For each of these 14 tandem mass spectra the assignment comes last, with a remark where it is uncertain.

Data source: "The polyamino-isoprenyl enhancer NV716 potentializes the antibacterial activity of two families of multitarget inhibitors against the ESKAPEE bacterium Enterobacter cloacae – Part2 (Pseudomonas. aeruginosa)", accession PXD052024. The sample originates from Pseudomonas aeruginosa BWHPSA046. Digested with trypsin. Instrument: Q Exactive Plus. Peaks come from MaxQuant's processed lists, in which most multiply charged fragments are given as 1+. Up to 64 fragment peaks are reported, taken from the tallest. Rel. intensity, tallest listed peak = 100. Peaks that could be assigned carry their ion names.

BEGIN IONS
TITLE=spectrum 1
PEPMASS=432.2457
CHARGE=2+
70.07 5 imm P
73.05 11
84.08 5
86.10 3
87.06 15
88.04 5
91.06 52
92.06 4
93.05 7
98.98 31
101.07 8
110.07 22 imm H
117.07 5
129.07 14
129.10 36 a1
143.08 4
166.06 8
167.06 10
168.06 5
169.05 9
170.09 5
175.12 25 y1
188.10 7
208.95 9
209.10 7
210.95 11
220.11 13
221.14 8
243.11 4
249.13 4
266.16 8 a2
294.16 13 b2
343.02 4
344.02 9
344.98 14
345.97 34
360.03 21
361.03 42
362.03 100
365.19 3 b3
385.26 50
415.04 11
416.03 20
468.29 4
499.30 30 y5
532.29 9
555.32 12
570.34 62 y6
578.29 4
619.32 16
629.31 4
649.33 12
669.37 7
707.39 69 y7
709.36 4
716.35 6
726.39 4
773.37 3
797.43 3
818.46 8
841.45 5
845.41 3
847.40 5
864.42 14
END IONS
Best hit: [+57.0215]-VHAGPAVR - 65%; VH[+57.0215]AGPAVR - 20%
The site of the modification is ambiguous.

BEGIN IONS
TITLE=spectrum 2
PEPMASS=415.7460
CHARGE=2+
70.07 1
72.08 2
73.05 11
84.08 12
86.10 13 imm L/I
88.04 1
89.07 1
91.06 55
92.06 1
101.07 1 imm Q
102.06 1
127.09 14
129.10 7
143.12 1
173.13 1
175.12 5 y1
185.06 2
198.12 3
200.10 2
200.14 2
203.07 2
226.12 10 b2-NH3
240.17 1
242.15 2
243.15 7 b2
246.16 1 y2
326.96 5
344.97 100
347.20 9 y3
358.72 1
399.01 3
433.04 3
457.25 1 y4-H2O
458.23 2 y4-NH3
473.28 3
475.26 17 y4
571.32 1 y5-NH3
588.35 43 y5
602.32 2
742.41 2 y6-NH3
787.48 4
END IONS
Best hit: AK[+43.0058]LQTAR - 55%; [+43.0058]-AKLQTAR - 30%
The site of the modification is ambiguous.

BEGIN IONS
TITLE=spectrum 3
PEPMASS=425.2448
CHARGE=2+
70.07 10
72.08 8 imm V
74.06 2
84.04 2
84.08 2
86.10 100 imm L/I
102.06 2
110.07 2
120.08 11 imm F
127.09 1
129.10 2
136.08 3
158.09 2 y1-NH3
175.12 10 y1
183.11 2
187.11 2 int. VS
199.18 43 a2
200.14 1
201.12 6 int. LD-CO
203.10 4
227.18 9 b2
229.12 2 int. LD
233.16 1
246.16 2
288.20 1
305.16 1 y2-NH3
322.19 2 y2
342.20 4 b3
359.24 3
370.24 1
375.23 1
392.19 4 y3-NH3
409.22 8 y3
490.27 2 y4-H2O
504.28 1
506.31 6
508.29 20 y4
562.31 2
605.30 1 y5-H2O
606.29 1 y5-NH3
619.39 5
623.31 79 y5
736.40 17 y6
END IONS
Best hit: LLDVSFR - 99%

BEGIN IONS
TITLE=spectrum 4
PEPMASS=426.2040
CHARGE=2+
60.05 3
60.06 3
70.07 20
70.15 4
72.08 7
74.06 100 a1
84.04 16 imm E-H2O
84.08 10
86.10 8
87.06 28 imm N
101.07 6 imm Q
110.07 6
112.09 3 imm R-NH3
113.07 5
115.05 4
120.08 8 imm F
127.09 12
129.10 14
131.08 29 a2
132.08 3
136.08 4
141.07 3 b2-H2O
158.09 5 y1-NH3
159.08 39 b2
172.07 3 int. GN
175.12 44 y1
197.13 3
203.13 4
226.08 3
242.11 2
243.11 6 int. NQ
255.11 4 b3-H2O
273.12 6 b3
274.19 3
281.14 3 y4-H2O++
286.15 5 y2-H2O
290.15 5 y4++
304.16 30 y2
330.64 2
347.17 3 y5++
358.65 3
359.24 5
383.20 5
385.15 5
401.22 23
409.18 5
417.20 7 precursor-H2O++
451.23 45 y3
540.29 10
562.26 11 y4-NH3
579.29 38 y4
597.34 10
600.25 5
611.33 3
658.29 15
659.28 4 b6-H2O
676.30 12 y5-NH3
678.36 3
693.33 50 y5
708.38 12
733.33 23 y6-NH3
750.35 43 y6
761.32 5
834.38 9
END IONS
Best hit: TGNQFER - 99%

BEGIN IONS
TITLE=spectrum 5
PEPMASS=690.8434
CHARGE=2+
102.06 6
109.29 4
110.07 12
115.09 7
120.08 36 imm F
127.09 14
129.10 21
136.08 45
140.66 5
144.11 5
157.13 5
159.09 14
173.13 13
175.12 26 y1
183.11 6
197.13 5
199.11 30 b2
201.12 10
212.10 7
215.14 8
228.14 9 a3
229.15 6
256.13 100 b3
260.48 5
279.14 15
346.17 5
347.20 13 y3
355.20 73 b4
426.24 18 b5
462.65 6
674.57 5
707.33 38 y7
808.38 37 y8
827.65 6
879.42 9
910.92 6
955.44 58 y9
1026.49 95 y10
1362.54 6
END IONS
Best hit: [+27.9949]-VAGVAFTGSTDTAR - 90%

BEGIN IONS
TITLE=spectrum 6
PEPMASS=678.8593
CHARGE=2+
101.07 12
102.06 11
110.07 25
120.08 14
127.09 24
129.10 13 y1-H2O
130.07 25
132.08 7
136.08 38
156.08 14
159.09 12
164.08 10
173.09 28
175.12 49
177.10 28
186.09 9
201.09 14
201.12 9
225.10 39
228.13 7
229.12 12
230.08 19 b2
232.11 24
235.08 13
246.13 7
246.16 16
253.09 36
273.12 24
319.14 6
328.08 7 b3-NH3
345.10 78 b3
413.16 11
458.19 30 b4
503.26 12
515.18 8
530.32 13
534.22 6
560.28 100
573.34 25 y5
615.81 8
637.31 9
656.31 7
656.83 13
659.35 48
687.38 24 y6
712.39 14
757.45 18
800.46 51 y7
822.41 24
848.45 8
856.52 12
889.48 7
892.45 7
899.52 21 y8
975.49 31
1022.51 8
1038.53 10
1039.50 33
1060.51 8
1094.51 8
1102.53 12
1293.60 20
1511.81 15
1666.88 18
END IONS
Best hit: DNDLVINPTK[+43.0058]GK - 75%; DNDLVINPTKGK[+43.0058] - 15%
The site of the modification is ambiguous.

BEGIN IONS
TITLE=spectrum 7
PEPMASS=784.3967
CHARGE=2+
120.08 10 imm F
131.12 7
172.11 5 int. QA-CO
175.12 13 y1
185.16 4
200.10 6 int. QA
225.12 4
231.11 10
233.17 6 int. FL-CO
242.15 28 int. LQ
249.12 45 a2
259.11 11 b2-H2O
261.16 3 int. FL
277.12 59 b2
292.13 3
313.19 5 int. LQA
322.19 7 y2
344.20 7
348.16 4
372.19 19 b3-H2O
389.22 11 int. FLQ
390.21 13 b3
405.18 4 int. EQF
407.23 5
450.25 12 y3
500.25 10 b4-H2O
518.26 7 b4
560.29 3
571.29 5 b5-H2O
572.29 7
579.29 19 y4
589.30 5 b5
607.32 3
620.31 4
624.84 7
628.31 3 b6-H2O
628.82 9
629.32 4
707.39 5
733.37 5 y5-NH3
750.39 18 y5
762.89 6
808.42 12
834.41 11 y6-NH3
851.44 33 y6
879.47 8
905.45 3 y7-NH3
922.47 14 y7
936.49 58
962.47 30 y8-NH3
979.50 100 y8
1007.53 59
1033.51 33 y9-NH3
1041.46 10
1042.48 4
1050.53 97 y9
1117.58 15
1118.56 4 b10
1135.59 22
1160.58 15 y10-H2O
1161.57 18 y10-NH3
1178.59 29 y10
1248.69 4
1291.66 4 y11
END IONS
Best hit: EFLQAGATK[+43.0058]EQFR - 90%

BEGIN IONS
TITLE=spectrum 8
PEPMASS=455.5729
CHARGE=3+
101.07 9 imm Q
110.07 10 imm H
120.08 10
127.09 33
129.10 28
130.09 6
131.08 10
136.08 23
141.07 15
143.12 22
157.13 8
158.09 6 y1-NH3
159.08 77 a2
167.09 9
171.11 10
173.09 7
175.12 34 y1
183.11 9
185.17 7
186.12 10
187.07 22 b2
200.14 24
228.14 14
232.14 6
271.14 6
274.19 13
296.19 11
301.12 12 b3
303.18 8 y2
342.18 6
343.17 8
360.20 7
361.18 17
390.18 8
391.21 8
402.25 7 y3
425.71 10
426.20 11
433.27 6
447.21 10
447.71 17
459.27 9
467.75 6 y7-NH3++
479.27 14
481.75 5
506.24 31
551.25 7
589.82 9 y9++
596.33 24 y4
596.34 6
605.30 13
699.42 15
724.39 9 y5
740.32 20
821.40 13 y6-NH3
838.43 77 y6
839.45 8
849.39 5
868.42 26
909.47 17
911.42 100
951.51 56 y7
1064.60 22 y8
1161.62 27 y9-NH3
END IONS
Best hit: DANLINQH[+57.0215]VQR - 65%

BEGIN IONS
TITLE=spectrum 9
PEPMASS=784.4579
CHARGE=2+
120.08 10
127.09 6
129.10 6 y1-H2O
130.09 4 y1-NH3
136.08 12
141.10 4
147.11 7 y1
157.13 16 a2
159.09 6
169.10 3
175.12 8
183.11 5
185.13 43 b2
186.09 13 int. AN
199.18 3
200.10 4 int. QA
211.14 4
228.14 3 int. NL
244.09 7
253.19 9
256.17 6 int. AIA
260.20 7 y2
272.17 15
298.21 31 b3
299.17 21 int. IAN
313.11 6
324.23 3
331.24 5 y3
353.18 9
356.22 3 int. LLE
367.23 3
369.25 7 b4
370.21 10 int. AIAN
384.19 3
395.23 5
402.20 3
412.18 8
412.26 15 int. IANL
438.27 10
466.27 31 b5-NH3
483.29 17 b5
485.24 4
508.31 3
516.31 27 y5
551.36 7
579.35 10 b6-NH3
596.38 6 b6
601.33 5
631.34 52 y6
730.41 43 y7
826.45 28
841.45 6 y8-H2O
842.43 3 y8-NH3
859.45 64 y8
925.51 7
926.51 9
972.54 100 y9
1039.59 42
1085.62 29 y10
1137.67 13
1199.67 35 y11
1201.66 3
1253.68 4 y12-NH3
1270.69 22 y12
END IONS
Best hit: LAIANLLEVN[+0.9840]GQALK - 99%

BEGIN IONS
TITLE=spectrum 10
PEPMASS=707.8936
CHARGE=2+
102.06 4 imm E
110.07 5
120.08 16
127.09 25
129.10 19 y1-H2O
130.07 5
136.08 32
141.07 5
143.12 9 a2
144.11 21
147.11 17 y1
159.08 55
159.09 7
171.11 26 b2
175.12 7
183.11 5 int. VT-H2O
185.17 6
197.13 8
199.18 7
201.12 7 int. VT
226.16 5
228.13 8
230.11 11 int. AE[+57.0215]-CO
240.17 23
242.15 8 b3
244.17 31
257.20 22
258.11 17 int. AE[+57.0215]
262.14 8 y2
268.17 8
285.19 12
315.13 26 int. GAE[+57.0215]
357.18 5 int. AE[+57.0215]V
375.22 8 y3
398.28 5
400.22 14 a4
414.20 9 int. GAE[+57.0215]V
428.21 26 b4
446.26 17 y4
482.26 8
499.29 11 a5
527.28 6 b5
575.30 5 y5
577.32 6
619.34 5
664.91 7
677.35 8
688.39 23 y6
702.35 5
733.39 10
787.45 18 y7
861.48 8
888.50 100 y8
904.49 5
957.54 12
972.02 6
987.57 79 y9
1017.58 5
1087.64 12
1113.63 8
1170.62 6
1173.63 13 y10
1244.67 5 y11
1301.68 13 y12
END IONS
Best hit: LGAE[+57.0215]VTVLEALDK - 90%

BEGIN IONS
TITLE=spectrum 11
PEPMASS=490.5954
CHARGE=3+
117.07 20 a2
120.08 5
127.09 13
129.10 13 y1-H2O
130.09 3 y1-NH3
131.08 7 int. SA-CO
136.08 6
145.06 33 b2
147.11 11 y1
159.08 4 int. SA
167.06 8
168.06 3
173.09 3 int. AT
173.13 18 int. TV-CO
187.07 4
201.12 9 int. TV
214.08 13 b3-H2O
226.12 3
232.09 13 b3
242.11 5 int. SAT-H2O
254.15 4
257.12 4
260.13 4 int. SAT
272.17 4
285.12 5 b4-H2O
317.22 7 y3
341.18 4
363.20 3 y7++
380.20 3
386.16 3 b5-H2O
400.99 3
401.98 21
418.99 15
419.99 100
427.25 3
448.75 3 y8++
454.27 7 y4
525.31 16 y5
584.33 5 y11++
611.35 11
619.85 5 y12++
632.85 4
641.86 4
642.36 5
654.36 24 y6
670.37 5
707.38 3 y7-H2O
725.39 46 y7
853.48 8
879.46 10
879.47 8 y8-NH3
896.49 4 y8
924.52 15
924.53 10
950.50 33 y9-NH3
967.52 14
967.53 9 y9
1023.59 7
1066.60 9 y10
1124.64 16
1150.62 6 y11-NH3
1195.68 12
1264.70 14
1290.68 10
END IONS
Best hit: SGSATVAK[+43.0058]AEAHGLK - 90%

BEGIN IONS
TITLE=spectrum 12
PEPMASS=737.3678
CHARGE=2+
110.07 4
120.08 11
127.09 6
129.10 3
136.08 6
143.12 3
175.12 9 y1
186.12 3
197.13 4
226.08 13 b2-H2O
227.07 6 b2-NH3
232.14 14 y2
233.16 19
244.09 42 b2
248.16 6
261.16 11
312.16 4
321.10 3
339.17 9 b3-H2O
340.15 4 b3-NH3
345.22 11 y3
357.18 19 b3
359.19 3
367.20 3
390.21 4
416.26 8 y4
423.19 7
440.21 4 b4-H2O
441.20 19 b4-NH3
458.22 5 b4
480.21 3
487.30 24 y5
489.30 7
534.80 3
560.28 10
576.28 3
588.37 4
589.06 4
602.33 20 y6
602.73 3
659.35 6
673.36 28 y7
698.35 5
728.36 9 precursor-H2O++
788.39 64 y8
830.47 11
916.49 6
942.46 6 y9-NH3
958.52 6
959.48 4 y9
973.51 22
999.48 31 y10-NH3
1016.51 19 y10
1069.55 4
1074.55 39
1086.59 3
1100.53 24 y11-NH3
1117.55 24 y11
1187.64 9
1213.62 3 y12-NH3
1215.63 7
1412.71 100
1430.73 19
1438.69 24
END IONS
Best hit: QDITGK[+43.0058]DADAALGR - 90%

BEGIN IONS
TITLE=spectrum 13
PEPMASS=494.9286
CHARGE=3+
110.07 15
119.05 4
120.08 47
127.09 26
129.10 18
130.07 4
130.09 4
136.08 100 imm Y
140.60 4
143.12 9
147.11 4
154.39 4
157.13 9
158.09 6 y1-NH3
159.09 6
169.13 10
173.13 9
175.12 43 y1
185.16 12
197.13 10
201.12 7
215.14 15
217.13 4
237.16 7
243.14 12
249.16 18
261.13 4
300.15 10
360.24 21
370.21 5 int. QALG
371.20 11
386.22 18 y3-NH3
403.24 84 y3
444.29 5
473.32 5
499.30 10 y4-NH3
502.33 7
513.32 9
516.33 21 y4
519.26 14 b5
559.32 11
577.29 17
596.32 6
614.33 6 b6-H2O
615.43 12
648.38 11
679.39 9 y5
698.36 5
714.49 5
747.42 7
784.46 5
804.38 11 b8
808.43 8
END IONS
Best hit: YGVQALGDYLGK[+43.0058]R - 40%

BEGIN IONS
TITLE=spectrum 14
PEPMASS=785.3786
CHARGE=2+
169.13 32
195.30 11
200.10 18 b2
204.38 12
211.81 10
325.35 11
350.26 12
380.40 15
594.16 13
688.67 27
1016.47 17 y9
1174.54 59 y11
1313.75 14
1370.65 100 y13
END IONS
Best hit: AQPVSAGSVSSEH[+57.0215]EK - 20%; AQPVSAGSVSSEHE[+57.0215]K - 10%; AQPVSAGSVSSE[+57.0215]HEK - 10%
The site of the modification is ambiguous.